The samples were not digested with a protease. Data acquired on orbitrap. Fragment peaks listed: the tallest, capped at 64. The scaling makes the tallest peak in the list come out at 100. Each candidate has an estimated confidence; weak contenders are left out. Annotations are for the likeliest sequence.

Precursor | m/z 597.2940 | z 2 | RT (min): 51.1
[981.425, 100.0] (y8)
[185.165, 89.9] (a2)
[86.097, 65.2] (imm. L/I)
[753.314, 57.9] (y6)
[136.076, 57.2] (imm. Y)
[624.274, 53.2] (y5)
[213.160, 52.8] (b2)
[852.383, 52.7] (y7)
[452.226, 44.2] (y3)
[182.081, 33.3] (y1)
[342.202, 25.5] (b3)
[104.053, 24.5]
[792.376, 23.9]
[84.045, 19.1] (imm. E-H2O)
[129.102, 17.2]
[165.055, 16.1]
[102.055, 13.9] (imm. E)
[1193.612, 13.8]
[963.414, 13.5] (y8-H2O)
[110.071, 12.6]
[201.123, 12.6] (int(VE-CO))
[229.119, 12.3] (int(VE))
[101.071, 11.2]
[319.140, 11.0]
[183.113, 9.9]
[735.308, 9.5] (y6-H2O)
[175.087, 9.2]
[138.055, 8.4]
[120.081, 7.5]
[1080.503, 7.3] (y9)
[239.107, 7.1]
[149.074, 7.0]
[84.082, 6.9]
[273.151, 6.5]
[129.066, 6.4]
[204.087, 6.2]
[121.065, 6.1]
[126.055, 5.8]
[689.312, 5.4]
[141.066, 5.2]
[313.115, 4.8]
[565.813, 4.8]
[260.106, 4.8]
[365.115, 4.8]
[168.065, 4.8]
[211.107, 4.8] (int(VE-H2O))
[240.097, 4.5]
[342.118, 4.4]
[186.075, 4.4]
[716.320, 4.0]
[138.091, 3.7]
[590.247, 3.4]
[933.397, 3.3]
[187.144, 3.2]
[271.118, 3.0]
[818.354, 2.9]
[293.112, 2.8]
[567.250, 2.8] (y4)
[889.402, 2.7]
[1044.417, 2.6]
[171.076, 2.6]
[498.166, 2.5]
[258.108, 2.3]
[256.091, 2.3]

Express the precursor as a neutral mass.
The value is 1192.573 Da, the product of (m/z − 1.00728) and 2.

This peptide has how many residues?
Residues: 10.

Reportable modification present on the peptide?
None to report.

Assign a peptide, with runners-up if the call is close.
1. LVEVEGDNRY [0.99]

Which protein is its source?
Dolichyl-diphosphooligosaccharide--protein glycosyltransferase subunit 2 (RPN2, P04844), residues 349 to 358.

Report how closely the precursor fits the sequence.
The mass error is +0.9 ppm, as the calculated m/z is 597.2935.

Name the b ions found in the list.
b2 and b3.

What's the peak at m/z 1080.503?
You are looking at y9 at m/z 1080.503, which corresponds to the last 9 residues (VEVEGDNRY), charge 1+.